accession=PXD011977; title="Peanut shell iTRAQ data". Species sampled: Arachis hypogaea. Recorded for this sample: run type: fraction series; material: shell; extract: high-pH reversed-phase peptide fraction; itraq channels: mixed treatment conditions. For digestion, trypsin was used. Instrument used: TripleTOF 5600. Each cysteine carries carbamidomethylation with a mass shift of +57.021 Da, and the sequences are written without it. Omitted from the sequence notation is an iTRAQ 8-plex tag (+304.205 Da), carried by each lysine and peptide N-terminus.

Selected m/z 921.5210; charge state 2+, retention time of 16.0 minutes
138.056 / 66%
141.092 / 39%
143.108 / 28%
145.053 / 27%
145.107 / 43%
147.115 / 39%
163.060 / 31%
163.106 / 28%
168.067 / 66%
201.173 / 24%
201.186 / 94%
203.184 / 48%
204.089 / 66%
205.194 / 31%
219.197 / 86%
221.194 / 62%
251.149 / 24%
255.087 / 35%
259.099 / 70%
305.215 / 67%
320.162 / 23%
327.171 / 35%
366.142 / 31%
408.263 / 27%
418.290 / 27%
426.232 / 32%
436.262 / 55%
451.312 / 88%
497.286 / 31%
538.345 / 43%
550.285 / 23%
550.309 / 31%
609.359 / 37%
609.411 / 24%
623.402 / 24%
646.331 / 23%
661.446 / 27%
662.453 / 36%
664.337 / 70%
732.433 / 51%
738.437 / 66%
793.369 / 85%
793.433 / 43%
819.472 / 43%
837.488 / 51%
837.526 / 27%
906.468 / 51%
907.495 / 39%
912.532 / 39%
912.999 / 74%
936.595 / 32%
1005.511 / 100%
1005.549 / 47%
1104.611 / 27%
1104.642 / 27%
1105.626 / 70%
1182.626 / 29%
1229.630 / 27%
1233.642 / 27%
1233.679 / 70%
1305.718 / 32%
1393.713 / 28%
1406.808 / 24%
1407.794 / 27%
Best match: MNNELVVEASK - near certain
Mods: only the fixed ones | Elemental formula: C65[13C]14H136N20[15N]2O25S | Theoretical neutral mass: 1841.0178 Da | Mass error: +5.2 ppm | Intensity explained: 31% | Bonds covered: 10 of 10 | Source protein: MAR-binding filament-like protein (Ahy_A07g037363, A0A445CII2) | Residues: 443-453 | Measured neutral mass: 1841.027 Da
Fragment assignments:
ion	m/z
y1 +K	451.31
y2 +S	538.35
y4 +EA	738.44
y5 +V	837.49
b1 +M	436.26
b2 +N	550.29
b3 +N	664.34
b4 +E	793.37
b5 +L	906.47
b6 +V	1005.55
b7 +V	1104.61
b8 +E	1233.64
y5-H2O	819.47
b3-H2O	646.33
a1	408.26
p-NH3++	913.00
intact tag	305.22